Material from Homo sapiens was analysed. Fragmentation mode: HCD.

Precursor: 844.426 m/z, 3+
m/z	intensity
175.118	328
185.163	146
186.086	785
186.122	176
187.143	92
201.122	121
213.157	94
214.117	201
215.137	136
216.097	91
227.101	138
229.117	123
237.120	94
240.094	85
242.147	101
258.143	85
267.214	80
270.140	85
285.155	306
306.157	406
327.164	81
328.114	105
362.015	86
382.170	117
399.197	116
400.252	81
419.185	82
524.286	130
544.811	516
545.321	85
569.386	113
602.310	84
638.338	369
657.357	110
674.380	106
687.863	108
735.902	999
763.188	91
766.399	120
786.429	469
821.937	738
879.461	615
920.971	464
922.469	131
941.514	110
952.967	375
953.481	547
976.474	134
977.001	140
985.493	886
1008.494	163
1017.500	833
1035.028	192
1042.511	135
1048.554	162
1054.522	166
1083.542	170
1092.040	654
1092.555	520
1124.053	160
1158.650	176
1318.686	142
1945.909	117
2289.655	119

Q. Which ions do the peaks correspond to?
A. y(1) +R 175.118, y(2) +M 306.157, y(9)(2+) 544.811, y(13)(2+) 735.902, y(14)(2+) +T 786.429, y(15)(2+) +A 821.937, y(16)(2+) +D 879.461, y(17)(2+) +M(+15.99) 952.967, y(18)(2+) +E 1017.500, y(20)(2+) +NV 1124.053, b(2) +GQ 186.086, b(3) +V 285.155, b(4) +N 399.197, y(17)-64(2+) 920.971, y(18)-64(2+) 985.493, y(18)-18(2+) 1008.494, b(4)-17 382.170, int VL-28 185.163, int VN-28 186.122, int LT-28 187.143, int VE-28 201.122, int VL 213.157, int VN 214.117, int LT 215.137, int VE 229.117, int ATPG 327.164

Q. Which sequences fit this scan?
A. GQVNVEM(+15.99)DATPGIDLTRVLAEMR (99%)